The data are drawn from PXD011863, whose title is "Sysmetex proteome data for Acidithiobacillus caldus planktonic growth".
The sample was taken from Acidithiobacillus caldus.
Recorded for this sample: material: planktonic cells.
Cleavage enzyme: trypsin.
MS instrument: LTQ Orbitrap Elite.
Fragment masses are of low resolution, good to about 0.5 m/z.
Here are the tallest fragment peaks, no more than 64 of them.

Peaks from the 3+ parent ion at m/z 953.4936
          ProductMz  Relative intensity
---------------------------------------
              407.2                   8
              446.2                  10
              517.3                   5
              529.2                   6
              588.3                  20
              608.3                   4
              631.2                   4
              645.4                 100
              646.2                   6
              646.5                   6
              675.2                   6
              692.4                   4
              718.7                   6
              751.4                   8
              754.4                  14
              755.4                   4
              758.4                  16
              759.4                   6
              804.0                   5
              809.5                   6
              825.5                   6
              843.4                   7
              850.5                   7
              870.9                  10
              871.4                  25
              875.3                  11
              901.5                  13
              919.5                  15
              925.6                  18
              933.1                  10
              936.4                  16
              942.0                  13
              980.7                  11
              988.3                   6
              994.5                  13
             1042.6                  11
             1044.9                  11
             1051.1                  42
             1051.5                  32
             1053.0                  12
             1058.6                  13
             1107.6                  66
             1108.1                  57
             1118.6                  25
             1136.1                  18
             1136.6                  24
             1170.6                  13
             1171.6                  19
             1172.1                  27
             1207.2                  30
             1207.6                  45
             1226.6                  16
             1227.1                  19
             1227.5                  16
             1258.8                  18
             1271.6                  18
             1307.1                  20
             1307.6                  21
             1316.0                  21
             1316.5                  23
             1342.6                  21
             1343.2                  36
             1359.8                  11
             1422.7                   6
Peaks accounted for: 446.2 [y4], 517.3 [y5], 588.3 [y6], 645.4 [y7], 758.4 [y8], 871.4 [y9], 529.2 [y11 2+], 1227.5 [y13], 901.5 [b17 2+], 994.5 [b19 2+], 1051.1 [b20 2+], 1107.6 [b21 2+], 1136.6 [b22 2+], 1207.2 [b24 2+], 1271.6 [b25 2+], 1307.6 [b26 2+], 1343.2 [b27 2+], 936.4 [b9-NH3], 1170.6 [b11-NH3], 1171.6 [b23 2+ or y23-H2O 2+], 646.2 [y7 13C], 759.4 [y8 13C]
Peptide: AIQGERQGLAYSDEIAVDALLGAAEAAR 90%
Calculated mass: 2857.4570 Da | Matched intensity: 47% | Species: Acidithiobacillus caldus | Observed mass: 2857.459 Da | Order not shown by the fragments: A1-I15, A16-V17, D18-A19